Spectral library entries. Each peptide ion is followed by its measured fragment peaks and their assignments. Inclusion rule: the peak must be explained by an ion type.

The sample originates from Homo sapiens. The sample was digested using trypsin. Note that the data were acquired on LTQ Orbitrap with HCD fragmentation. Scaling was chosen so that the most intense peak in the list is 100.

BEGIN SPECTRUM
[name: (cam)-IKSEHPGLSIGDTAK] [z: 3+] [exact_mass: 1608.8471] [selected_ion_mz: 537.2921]
#mz,Height,Annotation
129.102,94.3,y1-H2O
130.087,17.6,y1-NH3
141.103,13.2,b2-H2O^2
143.118,100.0,a1
147.113,30.9,y1
201.124,12.5,y2-NH3
218.150,6.9,y2
258.145,8.3,b4^2
319.199,11.9,y3
354.142,13.0,int(SEH)
479.766,20.6,y10^2
482.239,12.6,int(KSEH)
491.248,12.0,y5
604.331,6.2,y6
624.350,11.1,a5
652.345,10.8,b5
656.334,25.6,y13^2
691.358,19.9,y7
720.379,23.8,y14^2
804.440,9.4,y8
861.478,17.6,y9
958.520,30.0,y10
END SPECTRUM
How sure: fairly confident